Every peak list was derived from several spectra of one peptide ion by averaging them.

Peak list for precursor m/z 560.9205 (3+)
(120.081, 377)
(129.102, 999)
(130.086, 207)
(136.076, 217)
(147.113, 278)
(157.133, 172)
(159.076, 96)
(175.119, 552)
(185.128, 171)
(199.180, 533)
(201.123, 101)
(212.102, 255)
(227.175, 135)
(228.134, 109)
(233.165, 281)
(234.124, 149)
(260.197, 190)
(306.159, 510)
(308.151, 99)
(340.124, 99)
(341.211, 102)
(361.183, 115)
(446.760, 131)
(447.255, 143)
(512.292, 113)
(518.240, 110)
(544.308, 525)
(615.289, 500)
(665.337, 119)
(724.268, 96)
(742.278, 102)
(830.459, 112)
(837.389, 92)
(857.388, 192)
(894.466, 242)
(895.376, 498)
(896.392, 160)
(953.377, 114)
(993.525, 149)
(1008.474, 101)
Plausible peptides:
  HSDPMSSPNIPPDMR (very strong)
Elemental formula: C69H109N21O24S2
Calculated monoisotopic mass: 1679.7396 Da
Intensity explained: 24%
Bonds covered: 7 of 14
Protein's organism: Escherichia coli
Residues whose order the peaks leave open: H1-D3, P4-S7, P8-N9, P12-D13
Labelled peaks: {"y1": 175.12, "y2": 306.16, "y5 2+": 308.15, "b3": 340.12, "y4": 518.24, "y5": 615.29, "b7-H2O": 724.27, "b7": 742.28, "b9": 953.38}

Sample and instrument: The sample material stems from Escherichia coli. Spectra were acquired by HCD fragmentation.